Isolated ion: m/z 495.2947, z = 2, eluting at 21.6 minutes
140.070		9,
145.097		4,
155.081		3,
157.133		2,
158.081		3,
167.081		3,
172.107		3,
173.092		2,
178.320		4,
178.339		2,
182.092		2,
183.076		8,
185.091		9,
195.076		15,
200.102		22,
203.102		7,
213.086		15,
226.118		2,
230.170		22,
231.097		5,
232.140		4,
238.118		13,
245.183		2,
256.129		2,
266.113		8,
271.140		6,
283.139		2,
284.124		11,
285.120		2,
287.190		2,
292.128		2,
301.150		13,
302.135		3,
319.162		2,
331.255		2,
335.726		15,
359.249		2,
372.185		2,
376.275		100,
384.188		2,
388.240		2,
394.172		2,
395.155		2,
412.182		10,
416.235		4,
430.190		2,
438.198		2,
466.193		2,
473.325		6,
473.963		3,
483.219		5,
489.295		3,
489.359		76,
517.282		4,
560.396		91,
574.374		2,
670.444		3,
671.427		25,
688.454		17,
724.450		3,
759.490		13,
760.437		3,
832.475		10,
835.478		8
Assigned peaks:
m/z 376.275: y1
m/z 560.396: y3
m/z 489.359: y2
m/z 671.427: y4-NH3
m/z 200.102: internal AQ
m/z 230.170: cleaved tag
m/z 688.454: y4
m/z 213.086: b2-H2O
m/z 301.150: internal TAQ
m/z 759.490: y5
m/z 284.124: b3-H2O
m/z 412.182: b4-H2O
m/z 203.102: a2
m/z 271.140: internal AQA
m/z 483.219: b5-H2O
m/z 231.097: b2
m/z 145.097: internal TA-CO
m/z 172.107: internal AQ-CO
m/z 155.081: internal TA-H2O
m/z 302.135: b3
m/z 670.444: y4-H2O
m/z 283.139: internal TAQ-H2O
m/z 359.249: y1-NH3
m/z 372.185: internal TAQA
m/z 173.092: internal TA
m/z 430.190: b4
Top hit: ETAQAIK(+229.16)
Confidence in the match: 0.50
Lower-ranked matches: ETAQALK(+229.16) - 0.50

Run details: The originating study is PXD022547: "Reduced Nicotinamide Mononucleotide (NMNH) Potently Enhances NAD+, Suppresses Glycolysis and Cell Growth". Species of origin: Homo sapiens. Experimental condition: material: cultured cells. Proteolytic enzyme: trypsin. MS2 spectra: HCD, acquired on Orbitrap Fusion Lumos.